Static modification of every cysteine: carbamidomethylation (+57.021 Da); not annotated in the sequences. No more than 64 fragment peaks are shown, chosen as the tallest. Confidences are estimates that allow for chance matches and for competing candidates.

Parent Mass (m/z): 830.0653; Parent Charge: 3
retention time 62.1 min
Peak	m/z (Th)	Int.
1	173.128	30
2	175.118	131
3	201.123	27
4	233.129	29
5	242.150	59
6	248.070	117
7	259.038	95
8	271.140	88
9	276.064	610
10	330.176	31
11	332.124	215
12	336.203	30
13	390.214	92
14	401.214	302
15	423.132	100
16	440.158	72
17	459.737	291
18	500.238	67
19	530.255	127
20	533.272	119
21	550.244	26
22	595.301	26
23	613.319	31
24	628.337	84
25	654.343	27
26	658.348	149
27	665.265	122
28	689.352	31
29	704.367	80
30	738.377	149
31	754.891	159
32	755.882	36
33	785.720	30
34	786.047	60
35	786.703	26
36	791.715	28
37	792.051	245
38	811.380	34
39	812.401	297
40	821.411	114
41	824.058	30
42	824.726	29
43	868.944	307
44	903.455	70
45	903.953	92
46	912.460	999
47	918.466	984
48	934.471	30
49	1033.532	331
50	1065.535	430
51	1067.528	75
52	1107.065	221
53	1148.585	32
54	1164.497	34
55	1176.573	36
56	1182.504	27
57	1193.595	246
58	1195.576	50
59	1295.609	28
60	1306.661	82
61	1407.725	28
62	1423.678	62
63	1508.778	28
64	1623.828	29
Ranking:
1. DCFK[+114.0429]SLDTTLQFPYKEPER, 0.99
Chemical formula: C110H166N28O36S
Monoisotopic mass: 2487.1740 Da
Precursor mass error: +0.0 ppm
Share of listed intensity explained: 82%
Backbone bonds with an ion: 16 of 18
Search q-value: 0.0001
Taxon: Mus musculus
Observed mass: 2487.174 Da
Order taken from the database: D1-C2, P17-E18
Fragment matches: 912.460 (y15++); 918.466 (y7); 276.064 (b2); 1065.535 (y8); 1033.532 (y16++); 868.944 (y14++); 401.214 (y3); 812.401 (y13++); 459.737 (y7++); 1193.595 (y9); 1107.065 (y17++); 754.891 (y12++); 658.348 (y5); 738.377 (y17+++); 175.118 (y1); 530.255 (y4); 665.265 (b4); 533.272 (y8++); 248.070 (a2); 821.411 (y6); 423.132 (b3); 390.214 (internal FK[+114.0429]); 903.953 (y15-NH3++); 1306.661 (y10); 704.367 (y11++); 903.455 (y15-H2O++); 242.150 (internal LQ); 1176.573 (y9-NH3); 1164.497 (b9-H2O); 330.176 (internal K[+114.0429]S); 689.352 (y16+++); 824.058 (precursor-H2O+++); 173.128 (internal SL-CO); 1407.725 (y11); 1508.778 (y12); 1182.504 (b9); 201.123 (internal SL); 550.244 (internal CFK[+114.0429])

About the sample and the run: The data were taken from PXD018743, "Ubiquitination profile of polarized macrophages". The specimen is from Mus musculus. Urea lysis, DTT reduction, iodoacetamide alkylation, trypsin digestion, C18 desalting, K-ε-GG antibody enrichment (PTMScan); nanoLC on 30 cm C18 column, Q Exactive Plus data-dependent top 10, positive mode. Recorded for this sample: material: macrophages; treatment: vehicle (PBS); extract: K-ε-GG ubiquitin remnant peptide enrichment. The digestion used trypsin. The fragments were produced by HCD.